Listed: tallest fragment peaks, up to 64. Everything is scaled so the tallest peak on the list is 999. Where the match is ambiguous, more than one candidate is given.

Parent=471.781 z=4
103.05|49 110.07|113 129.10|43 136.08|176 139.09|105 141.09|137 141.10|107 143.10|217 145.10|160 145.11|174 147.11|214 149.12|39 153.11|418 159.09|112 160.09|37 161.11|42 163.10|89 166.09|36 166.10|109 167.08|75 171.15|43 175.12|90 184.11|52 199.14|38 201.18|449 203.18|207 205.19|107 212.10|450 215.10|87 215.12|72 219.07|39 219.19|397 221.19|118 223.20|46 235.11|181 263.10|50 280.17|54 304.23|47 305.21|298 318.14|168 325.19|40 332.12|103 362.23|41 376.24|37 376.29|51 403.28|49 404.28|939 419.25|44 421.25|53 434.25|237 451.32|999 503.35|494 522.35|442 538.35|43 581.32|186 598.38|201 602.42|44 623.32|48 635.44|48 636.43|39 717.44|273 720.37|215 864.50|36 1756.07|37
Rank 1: (+304.21)-VVVDFSSPNIAK(+304.21) [near certain]
Modifications: an iTRAQ 8-plex tag on the N-terminus and an iTRAQ 8-plex tag on K12
Share of listed intensity explained: 36%
Backbone bonds with an ion: 7 of 11
Protein match: arginine--tRNA ligase (PCOR1329_LOCUS47273, A0ABN9UCA8)
Neutral mass: 1883.095 Da
Order not shown by the fragments: F5-N9
Ion assignments:
305.21 cleaved tag
325.19 internal-PNI
376.29 a1
404.28 b1
451.32 y1
503.35 b2
522.35 y2
602.42 b3
635.44 y3
717.44 b4

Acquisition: Sampled organism(s): Prorocentrum donghaiense. Experimental condition: material: cells; medium: K medium in filtered seawater (30 psu); itraq mix: 19, 22, 25 and 28 °C, two biological replicates each. For digestion, trypsin was used. Measured on Q Exactive (HCD).